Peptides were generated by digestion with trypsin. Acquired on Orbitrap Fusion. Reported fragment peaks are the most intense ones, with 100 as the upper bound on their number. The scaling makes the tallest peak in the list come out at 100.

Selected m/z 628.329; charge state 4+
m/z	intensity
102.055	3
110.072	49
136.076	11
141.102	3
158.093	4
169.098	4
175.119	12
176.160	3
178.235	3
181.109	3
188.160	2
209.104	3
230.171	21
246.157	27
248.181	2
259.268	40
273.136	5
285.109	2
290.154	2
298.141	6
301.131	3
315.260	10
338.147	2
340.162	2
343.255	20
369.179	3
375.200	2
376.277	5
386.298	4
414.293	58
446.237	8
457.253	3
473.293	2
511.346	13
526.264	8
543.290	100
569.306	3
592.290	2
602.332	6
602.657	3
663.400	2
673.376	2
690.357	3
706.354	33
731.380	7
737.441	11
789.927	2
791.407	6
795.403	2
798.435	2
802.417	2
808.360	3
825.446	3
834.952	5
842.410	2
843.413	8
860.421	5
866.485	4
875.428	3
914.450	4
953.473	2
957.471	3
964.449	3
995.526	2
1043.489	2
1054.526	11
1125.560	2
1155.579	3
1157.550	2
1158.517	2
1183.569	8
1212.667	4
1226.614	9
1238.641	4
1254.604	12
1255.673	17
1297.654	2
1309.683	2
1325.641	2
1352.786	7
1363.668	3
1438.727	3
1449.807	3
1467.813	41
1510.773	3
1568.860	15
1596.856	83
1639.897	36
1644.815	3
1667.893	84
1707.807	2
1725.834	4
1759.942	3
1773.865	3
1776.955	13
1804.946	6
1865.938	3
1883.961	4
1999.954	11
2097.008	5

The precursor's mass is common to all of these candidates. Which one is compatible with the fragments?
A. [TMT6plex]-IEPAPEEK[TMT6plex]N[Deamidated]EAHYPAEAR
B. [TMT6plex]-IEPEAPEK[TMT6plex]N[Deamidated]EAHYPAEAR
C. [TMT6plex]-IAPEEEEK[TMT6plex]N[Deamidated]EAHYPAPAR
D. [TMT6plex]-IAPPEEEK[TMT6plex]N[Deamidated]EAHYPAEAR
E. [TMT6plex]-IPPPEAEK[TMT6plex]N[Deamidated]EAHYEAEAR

Option D. Matched b and y ions per candidate: 22 for A, 20 for B, 7 for C, 25 for D and 5 for E.

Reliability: 0.98
Marked peaks:
E immonium	102.055
H immonium	110.072
Y immonium	136.076
internal-AP-CO	141.102
y1-NH3	158.093
internal-AP	169.098
y1	175.119
internal-AH-CO	181.109
internal-AH	209.104
cleaved tag	230.171
y2	246.157
internal-HY-CO	273.136
internal-PAE	298.141
internal-HY	301.131
a1	315.260
internal-EAH	338.147
b1	343.255
internal-PAEA	369.179
y3	375.200
a2	386.298
b2	414.293
y4	446.237
internal-K[TMT6plex]N[Deamidated]	473.293
b3	511.346
y5-NH3	526.264
y5	543.290
internal-EK[TMT6plex]N[Deamidated]	602.332
internal-K[TMT6plex]N[Deamidated]EA	673.376
y6	706.354
internal-EEK[TMT6plex]N[Deamidated]	731.380
b5	737.441
b10-H2O^2	789.927
b11-H2O^2	825.446
y7	843.413
b6	866.485
y8	914.450
internal-PEEEK[TMT6plex]N[Deamidated]	957.471
b7	995.526
y9	1043.489
y10	1158.517
b8	1352.786
b9-H2O	1449.807
b9	1467.813
a10	1568.860
b10	1596.856
a11	1639.897
y12	1644.815
b11	1667.893
y13	1773.865
a12	1776.955
b12	1804.946
y15	1999.954
y16	2097.008